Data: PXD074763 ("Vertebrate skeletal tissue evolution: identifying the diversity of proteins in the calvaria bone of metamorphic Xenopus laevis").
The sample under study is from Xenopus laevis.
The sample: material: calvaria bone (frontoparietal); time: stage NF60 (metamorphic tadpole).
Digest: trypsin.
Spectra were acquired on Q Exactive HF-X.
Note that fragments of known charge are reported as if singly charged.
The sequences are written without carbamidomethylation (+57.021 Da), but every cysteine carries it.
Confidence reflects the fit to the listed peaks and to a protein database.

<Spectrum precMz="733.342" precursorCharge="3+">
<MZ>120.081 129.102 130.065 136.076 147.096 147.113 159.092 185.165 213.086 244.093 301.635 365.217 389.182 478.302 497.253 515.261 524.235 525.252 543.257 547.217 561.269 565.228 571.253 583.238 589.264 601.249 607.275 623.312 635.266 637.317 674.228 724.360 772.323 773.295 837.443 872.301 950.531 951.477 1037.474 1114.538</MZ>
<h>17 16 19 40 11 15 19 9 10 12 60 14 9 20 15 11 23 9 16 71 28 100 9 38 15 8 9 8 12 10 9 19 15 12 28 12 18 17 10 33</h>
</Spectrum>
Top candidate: NEEDDAVPTLYNSLIDFDK
Assignment confidence: 99%
Intensity explained: 25%; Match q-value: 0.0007; Precursor neutral mass: 2197.004 Da; Residues the ladder does not order: N1-E2, E3-A6, P8-L10, N12-L14, D16-D18
Fragment matches: 120.081 (imm. F); 129.102 (y1-H2O); 136.076 (imm. Y); 147.113 (y1); 244.093 (b2); 524.235 (y4); 637.317 (y5); 674.228 (b6); 773.295 (b7); 951.477 (y8); 1114.538 (y9)